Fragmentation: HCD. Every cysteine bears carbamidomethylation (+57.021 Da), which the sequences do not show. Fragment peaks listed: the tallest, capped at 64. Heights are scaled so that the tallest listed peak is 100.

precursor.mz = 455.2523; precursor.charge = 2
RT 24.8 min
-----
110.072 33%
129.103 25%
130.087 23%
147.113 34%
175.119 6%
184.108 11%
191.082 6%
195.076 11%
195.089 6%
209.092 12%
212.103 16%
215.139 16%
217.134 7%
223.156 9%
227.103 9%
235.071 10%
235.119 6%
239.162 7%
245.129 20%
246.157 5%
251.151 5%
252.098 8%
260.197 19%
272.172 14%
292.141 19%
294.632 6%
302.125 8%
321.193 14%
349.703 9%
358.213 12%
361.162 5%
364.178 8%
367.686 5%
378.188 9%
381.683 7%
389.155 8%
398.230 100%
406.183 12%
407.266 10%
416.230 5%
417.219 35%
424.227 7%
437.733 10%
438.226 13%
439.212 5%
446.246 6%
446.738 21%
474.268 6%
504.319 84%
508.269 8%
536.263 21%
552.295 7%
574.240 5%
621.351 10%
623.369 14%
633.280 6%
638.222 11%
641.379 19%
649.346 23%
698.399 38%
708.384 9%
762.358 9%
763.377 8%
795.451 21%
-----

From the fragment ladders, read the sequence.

Since the precursor at m/z 455.2523 has charge 2+, its neutral mass is 908.490 Da.

y ions read from the C-terminal end; the starting point is water plus a proton (19.018):
y1 147.113: +128.095 = K
y2 260.197: +113.084 = L/I
y3 407.266: +147.069 = F
y4 504.319: +97.053 = P
y5 641.379: +137.060 = H
y6 698.399: +57.020 = G
y7 795.451: +97.052 = P
From the last y ion to the whole peptide (MH+): 114.05 = N

With a proton (1.007) as the starting point, the b ladder from the N-terminus reads:
b2 212.103: +211.096 = possibly N + P (order not shown)
b4 406.183: +194.080 = possibly G + H (order not shown)

It matches NPGHPFIK, which is 908.487 Da by calculation. Telling L from I takes more than these masses.

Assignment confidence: 0.99
Peaks accounted for: H immonium at 110.072, y1-H2O at 129.103, y1-NH3 at 130.087, y1 at 147.113, a2 at 184.108, b2-NH3 at 195.076, internal GH at 195.089, b2 at 212.103, internal PF-CO at 217.134, internal HP at 235.119, internal PF at 245.129, b3-NH3 at 252.098, y2 at 260.197, internal PGH at 292.141, y5++ at 321.193, y6++ at 349.703, internal PFI at 358.213, a4 at 378.188, b4-NH3 at 389.155, y7++ at 398.230, b4 at 406.183, y3 at 407.266, internal GHPF at 439.212, precursor-H2O++ at 446.246, precursor-NH3++ at 446.738, y4 at 504.319, internal PGHPF at 536.263, b6-NH3 at 633.280, y5 at 641.379, internal PGHPFI at 649.346, y6 at 698.399, y7 at 795.451